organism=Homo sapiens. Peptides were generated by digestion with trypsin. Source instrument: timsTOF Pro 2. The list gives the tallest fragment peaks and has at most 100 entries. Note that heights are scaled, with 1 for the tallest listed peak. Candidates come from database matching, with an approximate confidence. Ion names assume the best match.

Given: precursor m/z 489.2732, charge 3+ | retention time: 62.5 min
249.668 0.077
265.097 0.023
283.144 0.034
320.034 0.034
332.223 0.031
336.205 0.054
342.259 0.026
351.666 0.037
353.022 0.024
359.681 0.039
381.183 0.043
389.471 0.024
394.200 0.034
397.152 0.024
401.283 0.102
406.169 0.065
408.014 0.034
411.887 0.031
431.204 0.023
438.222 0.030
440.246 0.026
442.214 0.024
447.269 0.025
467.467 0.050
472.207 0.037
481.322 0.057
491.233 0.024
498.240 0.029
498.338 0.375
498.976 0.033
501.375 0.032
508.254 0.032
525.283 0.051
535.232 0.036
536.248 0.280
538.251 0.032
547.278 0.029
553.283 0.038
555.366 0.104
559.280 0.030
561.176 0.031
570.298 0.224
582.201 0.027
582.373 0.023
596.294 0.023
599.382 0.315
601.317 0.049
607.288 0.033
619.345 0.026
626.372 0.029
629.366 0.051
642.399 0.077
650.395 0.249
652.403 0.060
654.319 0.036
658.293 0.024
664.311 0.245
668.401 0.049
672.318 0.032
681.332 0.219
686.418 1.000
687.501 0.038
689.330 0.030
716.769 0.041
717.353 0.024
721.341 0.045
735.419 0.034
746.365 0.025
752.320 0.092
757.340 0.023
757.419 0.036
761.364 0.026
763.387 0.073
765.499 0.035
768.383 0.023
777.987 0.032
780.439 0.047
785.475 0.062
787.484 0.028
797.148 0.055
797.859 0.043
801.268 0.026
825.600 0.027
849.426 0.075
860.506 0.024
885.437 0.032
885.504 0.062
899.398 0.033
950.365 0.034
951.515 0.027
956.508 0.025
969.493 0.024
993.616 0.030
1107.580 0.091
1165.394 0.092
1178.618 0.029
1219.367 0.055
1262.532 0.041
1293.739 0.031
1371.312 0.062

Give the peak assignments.
* 401.283 = y3+
* 406.169 = internal YNQ
* 481.322 = y4-NH3+
* 498.338 = y4+
* 525.283 = a4+
* 536.248 = b4-NH3+
* 553.283 = b4+
* 599.382 = y5+
* 664.311 = b5-NH3+
* 668.401 = y6-H2O+
* 681.332 = b5+
* 686.418 = y6+
* 763.387 = b6-NH3+
* 785.475 = y7+
* 849.426 = b7-H2O+
* 1178.618 = b10+

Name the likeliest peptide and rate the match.
1) KFYNQVSTPLLR (confidence 99%)